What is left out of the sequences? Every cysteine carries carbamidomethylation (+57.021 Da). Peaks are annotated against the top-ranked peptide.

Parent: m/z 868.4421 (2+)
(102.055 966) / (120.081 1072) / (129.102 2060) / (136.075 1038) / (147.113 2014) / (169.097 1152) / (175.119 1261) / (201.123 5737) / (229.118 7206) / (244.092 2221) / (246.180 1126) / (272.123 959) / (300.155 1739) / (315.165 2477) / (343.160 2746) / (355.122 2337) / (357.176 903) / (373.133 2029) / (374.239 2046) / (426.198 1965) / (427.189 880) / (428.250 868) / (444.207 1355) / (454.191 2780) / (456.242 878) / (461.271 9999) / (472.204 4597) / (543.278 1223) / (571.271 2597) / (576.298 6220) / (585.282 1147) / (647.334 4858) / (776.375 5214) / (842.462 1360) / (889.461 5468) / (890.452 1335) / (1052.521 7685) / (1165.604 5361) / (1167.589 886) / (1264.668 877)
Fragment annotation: 461.27 [y5], 1052.52 [y10], 229.12 [b2], 576.30 [y6], 201.12 [a2], 889.46 [y9], 1165.60 [y11], 776.38 [y8], 647.33 [y7], 472.20 [b5], 454.19 [b5-H2O], 343.16 [AGDV internal], 571.27 [b6], 315.17 [SGAV internal], 244.09 [AGD internal], 129.10 [y1-H2O], 374.24 [y4], 373.13 [EAGD internal], 147.11 [y1], 300.16 [b3], 444.21 [a5], 543.28 [a6], 246.18 [y2], 136.08 [immonium Y], 102.06 [immonium E], 272.12 [GDV internal], 357.18 [b4], 1264.67 [y12]
Match: VEAGDVIYIEAN(deam)SGAVK - almost certain, 99%
Modified residues: deamidation on N12 | Chemical formula: C76H122N18O28 | Matched intensity: 86% | Species: Homo sapiens | Precursor neutral mass: 1734.870 Da | Residues whose order the peaks leave open: V1-E2, G14-A15

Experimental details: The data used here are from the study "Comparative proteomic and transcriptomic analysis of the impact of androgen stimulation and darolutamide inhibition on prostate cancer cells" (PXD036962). Organism(s): Homo sapiens. The sample: strain: VCaP; material: prostate cancer cell line. Peptides were generated by digestion with trypsin. MS/MS on Q Exactive Plus, fragmentation by HCD.